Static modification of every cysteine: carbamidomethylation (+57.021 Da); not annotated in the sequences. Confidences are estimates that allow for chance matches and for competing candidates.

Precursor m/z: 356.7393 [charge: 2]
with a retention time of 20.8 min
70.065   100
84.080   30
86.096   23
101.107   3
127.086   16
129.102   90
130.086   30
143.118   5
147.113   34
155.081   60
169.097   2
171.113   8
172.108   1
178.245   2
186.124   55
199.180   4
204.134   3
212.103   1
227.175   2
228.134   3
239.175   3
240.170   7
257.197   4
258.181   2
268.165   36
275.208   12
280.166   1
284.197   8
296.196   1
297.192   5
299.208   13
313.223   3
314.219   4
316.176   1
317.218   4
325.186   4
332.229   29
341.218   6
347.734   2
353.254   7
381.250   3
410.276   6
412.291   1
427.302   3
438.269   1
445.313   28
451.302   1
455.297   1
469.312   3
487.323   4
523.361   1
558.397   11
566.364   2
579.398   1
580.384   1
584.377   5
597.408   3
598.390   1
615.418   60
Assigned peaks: 147.113 is y1 +K, 275.208 is y2 +K, 332.229 is y3 +G, 445.313 is y4 +L, 558.397 is y5 +L, 615.418 is y6 +G, 155.081 is b2 +PG, 268.165 is b3 +L, 381.250 is b4 +L, 438.269 is b5 +G, 566.364 is b6 +K, 129.102 is y1-H2O, 130.086 is y1-NH3, 257.197 is y2-H2O, 258.181 is y2-NH3, 314.219 is y3-H2O, 427.302 is y4-H2O, 598.390 is y6-NH3, 127.086 is a2, 240.170 is a3, 353.254 is a4, 410.276 is a5, 347.734 is precursor-H2O++, 143.118 is internal GL-CO, 171.113 is internal GL, 186.124 is internal GK, 199.180 is internal LL-CO, 227.175 is internal LL, 284.197 is internal GLL, 299.208 is internal LGK, 341.218 is internal GLLG, 412.291 is internal LLGK, 70.065 is Imm-P, 84.080 is Imm-K-NH3, 86.096 is Imm-L/I, 101.107 is Imm-K
Proposed peptides:
#1 PGLLGKK	confident
Error: -0.4 ppm | Share of listed intensity explained: 93% | Protein match: Large ribosomal subunit protein uL3 (rplC, A0A0S3UJT6) | Residues: 2-8 | Residues whose order the peaks leave open: none

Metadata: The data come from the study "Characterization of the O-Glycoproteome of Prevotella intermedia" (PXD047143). The specimen is from Prevotella intermedia ATCC 25611 = DSM 20706. The proteins underwent trypsin digestion. Spectra from Orbitrap Fusion Lumos.